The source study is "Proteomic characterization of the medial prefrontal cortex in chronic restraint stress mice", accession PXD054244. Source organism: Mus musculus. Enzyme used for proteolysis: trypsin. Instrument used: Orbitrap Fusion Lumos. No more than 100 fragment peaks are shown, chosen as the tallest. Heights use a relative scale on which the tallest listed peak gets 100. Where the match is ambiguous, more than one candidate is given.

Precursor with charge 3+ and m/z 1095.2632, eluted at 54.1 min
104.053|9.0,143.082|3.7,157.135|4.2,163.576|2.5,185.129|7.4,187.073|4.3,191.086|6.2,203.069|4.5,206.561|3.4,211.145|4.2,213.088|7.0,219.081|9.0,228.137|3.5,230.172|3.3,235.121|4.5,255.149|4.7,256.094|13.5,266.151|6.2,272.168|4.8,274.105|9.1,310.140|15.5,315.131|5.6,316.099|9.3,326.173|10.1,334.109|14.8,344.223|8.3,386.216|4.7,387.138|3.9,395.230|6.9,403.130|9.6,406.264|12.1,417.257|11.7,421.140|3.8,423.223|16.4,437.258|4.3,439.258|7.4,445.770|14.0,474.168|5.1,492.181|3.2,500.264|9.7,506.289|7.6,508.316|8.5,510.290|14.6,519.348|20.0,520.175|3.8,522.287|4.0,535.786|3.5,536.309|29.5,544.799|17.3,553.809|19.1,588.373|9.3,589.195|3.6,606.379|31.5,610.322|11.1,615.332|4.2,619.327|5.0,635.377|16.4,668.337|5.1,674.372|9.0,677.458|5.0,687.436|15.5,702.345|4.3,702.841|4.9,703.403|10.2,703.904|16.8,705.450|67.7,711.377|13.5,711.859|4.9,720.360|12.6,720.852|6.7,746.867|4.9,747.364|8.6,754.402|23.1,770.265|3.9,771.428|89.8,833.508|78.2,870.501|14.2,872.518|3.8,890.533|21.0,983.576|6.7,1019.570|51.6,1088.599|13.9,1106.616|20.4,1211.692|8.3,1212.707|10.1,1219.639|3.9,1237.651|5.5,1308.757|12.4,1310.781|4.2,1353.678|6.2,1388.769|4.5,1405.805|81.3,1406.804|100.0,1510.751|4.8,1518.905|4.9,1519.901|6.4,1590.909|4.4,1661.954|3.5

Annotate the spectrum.
104.053 [immonium M]; 143.082 [internal-AA]; 157.135 [internal-AL-CO]; 185.129 [internal-AL]; 187.073 [internal-GE]; 191.086 [internal-SM-CO]; 203.069 [internal-DS]; 211.145 [internal-IP]; 213.088 [internal-PD]; 219.081 [internal-SM]; 228.137 [internal-VQ]; 235.121 [internal-PH]; 255.149 [y2-NH3]; 256.094 [internal-GES-H2O]; 266.151 [internal-PPA]; 272.168 [y2]; 274.105 [internal-GES]; 310.140 [internal-PPD]; 315.131 [internal-QGE]; 316.099 [internal-SMD-H2O]; 326.173 [internal-PDL]; 334.109 [internal-SMD]; 386.216 [y7++]; 406.264 [b1]; 421.140 [internal-SMDS]; 423.223 [internal-IPPD]; 439.258 [internal-PDLL]; 500.264 [internal-PPAPH]; 506.289 [y4]; 519.348 [b2]; 536.309 [internal-PPDLL]; 588.373 [b3-H2O]; 606.379 [b3]; 635.377 [internal-PPDLLV]; 674.372 [y6]; 677.458 [a4]; 687.436 [b4-H2O]; 703.403 [y13++]; 703.904 [y13++ iso1]; 705.450 [b4]; 754.402 [y7-NH3]; 771.428 [y7]; 833.508 [b5]; 870.501 [y8]; 872.518 [b6-H2O]; 890.533 [b6]; 983.576 [y9]; 1019.570 [b7]; 1088.599 [b8-H2O]; 1106.616 [b8]; 1211.692 [y11]; 1219.639 [b9-H2O]; 1237.651 [b9]; 1308.757 [y12]; 1388.769 [y13-NH3]; 1405.805 [y13]; 1406.804 [y13 iso1]; 1510.751 [b12]; 1518.905 [y14]; 1519.901 [y14 iso1]

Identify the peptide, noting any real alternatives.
{"[+304.2071]-TLSVQGESMDSALAAIPPDLLVPPAPHPR": "99%"}

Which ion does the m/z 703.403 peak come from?
The signal at m/z 703.403 corresponds to y13++, namely the last 13 residues (PPDLLVPPAPHPR), charge 2+.

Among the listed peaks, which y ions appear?
y2, y4, y6, y7, y8, y9, y11, y12, y13 and y14.